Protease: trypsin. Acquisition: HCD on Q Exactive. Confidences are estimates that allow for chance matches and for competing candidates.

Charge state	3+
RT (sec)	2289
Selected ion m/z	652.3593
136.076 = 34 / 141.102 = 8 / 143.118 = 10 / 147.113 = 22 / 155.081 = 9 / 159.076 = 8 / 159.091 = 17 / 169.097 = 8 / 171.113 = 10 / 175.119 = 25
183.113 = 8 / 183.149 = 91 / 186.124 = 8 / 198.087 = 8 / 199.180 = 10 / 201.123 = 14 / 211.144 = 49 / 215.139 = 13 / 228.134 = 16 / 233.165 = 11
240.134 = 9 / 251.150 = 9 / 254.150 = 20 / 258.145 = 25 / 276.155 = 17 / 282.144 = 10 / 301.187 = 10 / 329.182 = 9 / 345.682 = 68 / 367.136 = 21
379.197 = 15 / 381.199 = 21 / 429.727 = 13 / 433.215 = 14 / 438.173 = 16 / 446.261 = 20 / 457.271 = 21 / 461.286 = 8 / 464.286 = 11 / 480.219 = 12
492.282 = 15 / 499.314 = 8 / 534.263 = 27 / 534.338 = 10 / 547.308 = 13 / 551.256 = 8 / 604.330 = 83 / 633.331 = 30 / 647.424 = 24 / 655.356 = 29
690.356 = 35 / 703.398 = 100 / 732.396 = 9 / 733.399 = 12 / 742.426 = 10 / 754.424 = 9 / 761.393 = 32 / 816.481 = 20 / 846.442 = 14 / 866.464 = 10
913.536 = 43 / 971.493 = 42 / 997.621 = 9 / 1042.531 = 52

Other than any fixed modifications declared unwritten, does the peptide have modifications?
Yes, it has cyclisation to pyroglutamate on the N-terminus.

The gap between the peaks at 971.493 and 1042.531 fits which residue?
The two peaks differ by 71.038; this matches alanine (A), residue mass 71.037.

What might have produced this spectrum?
(-17.03)-QAVPLLHNDAPIVGTGLEK
Estimated confidence: firm

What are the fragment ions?
147.113 = y1; 155.081 = a2; 254.150 = a3; 258.145 = y2-H2O; 276.155 = y2; 282.144 = b3; 329.182 = int(GTGL); 367.136 = int(HND); 379.197 = b4; 438.173 = int(HNDA); 446.261 = y4; 457.271 = y9(2+); 461.286 = int(PLLH); 464.286 = a5; 480.219 = int(LHND); 492.282 = b5; 547.308 = y5; 604.330 = y6; 690.356 = int(PLLHND); 703.398 = y7; 732.396 = y14(2+); 742.426 = b7; 816.481 = y8; 913.536 = y9; 971.493 = b9; 1042.531 = b10

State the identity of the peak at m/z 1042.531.
mz=1042.531; ion=b10; description=the first 10 residues (QAVPLLHNDA), charge 1+

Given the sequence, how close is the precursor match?
The mass error is +1.9 ppm, as the calculated m/z is 652.3581.

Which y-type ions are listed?
y1, y2, y4, y5, y6, y7, y8, y9 and y14.

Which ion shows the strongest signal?
You are looking at y7 at m/z 703.398, which corresponds to the last 7 residues (VGTGLEK), charge 1+.